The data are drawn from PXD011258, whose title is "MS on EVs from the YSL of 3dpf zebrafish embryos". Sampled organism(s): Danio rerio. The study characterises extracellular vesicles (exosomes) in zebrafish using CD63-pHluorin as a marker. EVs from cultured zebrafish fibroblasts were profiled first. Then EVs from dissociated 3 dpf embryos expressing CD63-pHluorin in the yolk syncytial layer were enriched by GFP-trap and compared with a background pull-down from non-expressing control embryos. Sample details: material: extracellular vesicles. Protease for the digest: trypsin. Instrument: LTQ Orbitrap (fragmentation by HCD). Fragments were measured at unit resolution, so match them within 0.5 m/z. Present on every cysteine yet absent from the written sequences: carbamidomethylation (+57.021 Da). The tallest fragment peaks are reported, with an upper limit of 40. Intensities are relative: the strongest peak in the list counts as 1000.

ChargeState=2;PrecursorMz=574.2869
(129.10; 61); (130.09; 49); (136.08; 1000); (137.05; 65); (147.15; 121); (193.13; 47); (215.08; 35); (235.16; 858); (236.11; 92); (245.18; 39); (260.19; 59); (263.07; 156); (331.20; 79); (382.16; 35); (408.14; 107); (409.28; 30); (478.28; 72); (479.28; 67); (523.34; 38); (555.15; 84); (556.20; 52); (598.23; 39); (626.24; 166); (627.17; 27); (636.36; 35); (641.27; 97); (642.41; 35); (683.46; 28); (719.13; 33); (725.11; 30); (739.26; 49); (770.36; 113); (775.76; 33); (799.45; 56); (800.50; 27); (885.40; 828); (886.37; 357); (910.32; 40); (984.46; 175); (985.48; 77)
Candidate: YVDEYFAIK
P(correct): 99%
Mods: none
Molecular formula: C56H78N10O16
Calculated monoisotopic mass: 1146.5597 Da
Explained intensity: 58%
Backbone bonds with an ion: 8 of 8
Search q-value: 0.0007
Source protein: Apolipoprotein Bb, tandem duplicate 1 isoform X1 (apobb.1, A0A8M2B7H0)
Taxon: Danio rerio
Precursor neutral mass: 1146.559 Da
Peptide ends: one end was not made by the enzyme
Stretches of unproven order: none
Identified fragments: 147.15 = y1 | 260.19 = y2 | 331.20 = y3 | 478.28 = y4 | 641.27 = y5 | 770.36 = y6 | 885.40 = y7 | 984.46 = y8 | 263.07 = b2 | 129.10 = y1-H2O | 245.18 = b2-H2O | 235.16 = a2 | 642.41 = y5 M+1 | 886.37 = y7 M+1 | 985.48 = y8 M+1